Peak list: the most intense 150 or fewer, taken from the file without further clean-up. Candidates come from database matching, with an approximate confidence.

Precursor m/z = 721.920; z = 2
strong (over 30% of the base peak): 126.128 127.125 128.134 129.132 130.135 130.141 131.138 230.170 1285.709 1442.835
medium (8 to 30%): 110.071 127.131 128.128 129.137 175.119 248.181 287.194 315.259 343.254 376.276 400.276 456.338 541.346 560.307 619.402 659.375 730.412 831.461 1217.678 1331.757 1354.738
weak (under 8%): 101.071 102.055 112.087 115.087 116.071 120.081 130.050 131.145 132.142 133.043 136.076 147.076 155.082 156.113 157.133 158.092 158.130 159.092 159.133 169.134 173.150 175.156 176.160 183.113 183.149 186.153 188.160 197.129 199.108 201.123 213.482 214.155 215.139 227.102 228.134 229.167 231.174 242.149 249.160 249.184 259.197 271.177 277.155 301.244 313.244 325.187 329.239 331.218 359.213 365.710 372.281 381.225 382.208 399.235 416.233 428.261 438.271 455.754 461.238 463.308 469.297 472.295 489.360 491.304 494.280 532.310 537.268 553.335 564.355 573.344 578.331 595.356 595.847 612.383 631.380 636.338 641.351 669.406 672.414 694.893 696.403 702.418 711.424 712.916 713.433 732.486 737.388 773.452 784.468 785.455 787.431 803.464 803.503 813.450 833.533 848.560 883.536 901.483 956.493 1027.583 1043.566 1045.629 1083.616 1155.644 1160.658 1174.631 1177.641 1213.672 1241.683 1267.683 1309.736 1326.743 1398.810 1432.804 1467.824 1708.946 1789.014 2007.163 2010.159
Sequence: (tmt)-GLC(cam)VATPVQLR (99%)
Modifications: a TMT 6/10/11-plex tag on the N-terminus and carbamidomethylation on C3
Cleavages seen: 9 of 10
Precursor neutral mass: 1441.825 Da
Order not shown by the fragments: P7-V8
Explained peaks: {"175.12": "y1 +R", "612.38": "y5", "713.43": "y6 +T", "784.47": "y7 +A", "883.54": "y8 +V", "1043.57": "y9 +C(cam)", "287.19": "b1 +(tmt)-G", "400.28": "b2 +L", "560.31": "b3 +C(cam)", "659.38": "b4 +V", "730.41": "b5 +A", "831.46": "b6 +T", "1027.58": "b8 +PV", "1155.64": "b9 +Q", "158.09": "y1-NH3", "271.18": "y2-NH3", "399.24": "y3-NH3", "595.36": "y5-NH3", "696.40": "y6-NH3", "813.45": "b6-H2O", "259.20": "a1", "372.28": "a2", "532.31": "a3", "631.38": "a4", "702.42": "a5", "803.46": "a6", "712.92": "p-H2O^2", "1442.84": "p", "325.19": "int(PVQ)", "438.27": "int(PVQL)", "101.07": "immonium Q", "112.09": "immonium R-NH3", "133.04": "immonium C(cam)", "230.17": "cleaved tag", "126.13": "reporter ion", "127.13": "reporter ion", "127.13": "reporter ion", "128.13": "reporter ion", "128.13": "reporter ion", "129.13": "reporter ion", "129.14": "reporter ion", "130.14": "reporter ion", "130.14": "reporter ion", "131.14": "reporter ion", "131.15": "reporter ion", "132.14": "reporter ion 13C", "231.17": "cleaved tag 13C"}

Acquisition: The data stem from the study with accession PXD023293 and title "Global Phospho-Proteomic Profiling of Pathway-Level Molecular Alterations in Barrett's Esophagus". Species: Homo sapiens. Conditions of this sample: material: esophageal biopsy; multiplexed: Barrett's esophagus, paired adjacent normal and non-Barrett's control biopsies. Digestion enzyme: trypsin. What were the spectra measured on? Q Exactive HF-X. Fragment peaks have been charge-reduced to 1+ wherever their charge could be determined.